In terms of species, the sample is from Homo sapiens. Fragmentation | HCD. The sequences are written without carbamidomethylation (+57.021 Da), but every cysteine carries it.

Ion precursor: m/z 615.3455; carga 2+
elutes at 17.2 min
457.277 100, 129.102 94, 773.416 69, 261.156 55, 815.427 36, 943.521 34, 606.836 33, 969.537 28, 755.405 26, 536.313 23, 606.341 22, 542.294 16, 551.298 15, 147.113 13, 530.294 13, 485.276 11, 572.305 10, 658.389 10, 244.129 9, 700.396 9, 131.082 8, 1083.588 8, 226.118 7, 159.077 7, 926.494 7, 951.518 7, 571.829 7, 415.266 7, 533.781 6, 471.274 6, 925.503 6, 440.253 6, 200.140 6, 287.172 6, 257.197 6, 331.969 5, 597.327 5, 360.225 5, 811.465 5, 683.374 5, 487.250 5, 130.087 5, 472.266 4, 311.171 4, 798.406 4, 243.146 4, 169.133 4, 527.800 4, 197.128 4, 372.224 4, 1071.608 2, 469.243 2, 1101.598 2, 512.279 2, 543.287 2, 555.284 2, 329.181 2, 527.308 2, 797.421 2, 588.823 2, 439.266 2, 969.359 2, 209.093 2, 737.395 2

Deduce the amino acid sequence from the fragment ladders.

The precursor sits at m/z 615.3455 with charge 2+, so the neutral mass is 1228.676 Da.

From the C-terminus, the y series, with water plus one proton (19.018) as its origin:
y1 147.113: +128.095 = K
y2 261.156: +114.043 = N
y3 360.225: +99.069 = V
y4 457.277: +97.052 = P
y5 572.305: +115.028 = D
y6 700.396: +128.091 = K
y7 815.427: +115.031 = D
y8 943.521: +128.094 = K
y9 1071.608: +128.087 = K
Difference between MH+ and the last y ion: 158.08 = a mass that would fit A + S, or G + T

The b series is read from the N-terminus and starts from a proton (1.007):
b2 159.077: +158.070 = a mass that would fit A + S, or G + T
b3 287.172: +128.095 = K
b4 415.266: +128.094 = K
b5 530.294: +115.028 = D
b6 658.389: +128.095 = K
b7 773.416: +115.027 = D
b9 969.537: +196.121 = a mass that would fit P + V
b10 1083.588: +114.051 = N
From the final b ion to the whole peptide (MH+ minus water): 128.09 = K

Sequence with mass gaps: [158.070 Da]KKDKDPVNK.

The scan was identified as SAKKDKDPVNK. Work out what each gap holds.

158.070: SA, 158.069 by calculation
Total: 1228.678 Da calculated, 1228.676 Da from the precursor.

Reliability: very strong
Assignments: 129.102 is y1-H2O, 130.087 is y1-NH3, 131.082 is a2, 147.113 is y1, 159.077 is b2, 169.133 is int. PV-CO, 197.128 is int. PV, 200.140 is int. AK, 243.146 is y2-H2O, 244.129 is y2-NH3, 257.197 is int. KK, 261.156 is y2, 287.172 is b3, 311.171 is int. PVN, 360.225 is y3, 372.224 is int. KKD, 415.266 is b4, 439.266 is y4-H2O, 440.253 is y4-NH3, 457.277 is y4, 472.266 is y8²⁺, 485.276 is b9²⁺, 487.250 is int. KDKD, 512.279 is b5-H2O, 527.308 is y9-H2O²⁺, 527.800 is y9-NH3²⁺, 530.294 is b5, 533.781 is b10-NH3²⁺, 536.313 is y9²⁺, 542.294 is b10²⁺, 571.829 is y10²⁺, 572.305 is y5, 606.341 is parent-H2O²⁺, 606.836 is parent-NH3²⁺, 658.389 is b6, 683.374 is y6-NH3, 700.396 is y6, 755.405 is b7-H2O, 773.416 is b7, 797.421 is y7-H2O, 798.406 is y7-NH3, 815.427 is y7, 925.503 is y8-H2O, 926.494 is y8-NH3, 943.521 is y8, 951.518 is b9-H2O, 969.537 is b9, 1071.608 is y9, 1083.588 is b10